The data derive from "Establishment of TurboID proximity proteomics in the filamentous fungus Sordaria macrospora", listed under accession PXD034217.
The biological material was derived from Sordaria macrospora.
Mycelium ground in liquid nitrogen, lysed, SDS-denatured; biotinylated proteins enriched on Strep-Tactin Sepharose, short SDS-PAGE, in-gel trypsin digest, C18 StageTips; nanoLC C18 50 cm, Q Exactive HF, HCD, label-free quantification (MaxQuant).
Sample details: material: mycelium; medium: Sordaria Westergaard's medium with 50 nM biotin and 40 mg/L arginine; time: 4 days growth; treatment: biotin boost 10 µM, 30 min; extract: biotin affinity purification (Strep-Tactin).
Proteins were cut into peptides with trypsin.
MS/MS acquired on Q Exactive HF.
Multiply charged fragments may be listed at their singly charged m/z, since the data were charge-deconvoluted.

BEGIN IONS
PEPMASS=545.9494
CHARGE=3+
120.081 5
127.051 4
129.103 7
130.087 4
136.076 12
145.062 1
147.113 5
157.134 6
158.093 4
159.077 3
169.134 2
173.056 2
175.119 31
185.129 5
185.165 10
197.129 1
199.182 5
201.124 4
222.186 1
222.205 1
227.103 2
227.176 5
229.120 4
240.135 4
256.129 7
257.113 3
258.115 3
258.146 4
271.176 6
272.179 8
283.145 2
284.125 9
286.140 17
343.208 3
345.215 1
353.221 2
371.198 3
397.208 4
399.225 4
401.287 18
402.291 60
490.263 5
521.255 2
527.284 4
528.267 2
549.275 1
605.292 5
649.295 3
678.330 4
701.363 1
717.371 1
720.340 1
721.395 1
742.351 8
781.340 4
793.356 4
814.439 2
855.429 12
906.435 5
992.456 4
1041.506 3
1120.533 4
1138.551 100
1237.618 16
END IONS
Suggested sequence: GDIIVPE[Carbamidomethyl]LHDASGQK
ID confidence: 90%
Theoretical neutral mass: 1634.8264 Da
Error: -0.0 ppm
Explained intensity: 52%
Backbone bonds with an ion: 10 of 14
Organism: Sordaria macrospora
Measured neutral mass: 1634.826 Da
Order taken from the database: G1-D2, A11-Q14
Ions assigned:
- 129.103: y1-H2O
- 130.087: y1-NH3
- 145.062: a2
- 147.113: y1
- 159.077: int(AS)
- 169.134: int(VP-CO)
- 173.056: b2
- 197.129: int(VP)
- 199.182: int(II-CO)
- 201.124: int(DI-CO)
- 227.176: int(II)
- 229.120: int(DI)
- 256.129: int(PE[Carbamidomethyl]-CO)
- 258.146: a3
- 284.125: int(PE[Carbamidomethyl])
- 286.140: b3
- 397.208: int(PE[Carbamidomethyl]L)
- 399.225: b4
- 490.263: y5
- 521.255: y9(2+)
- 605.292: y6
- 649.295: int(PE[Carbamidomethyl]LHD)
- 742.351: y7
- 855.429: y8
- 1041.506: y9
- 1120.533: y10-H2O
- 1138.551: y10
- 1237.618: y11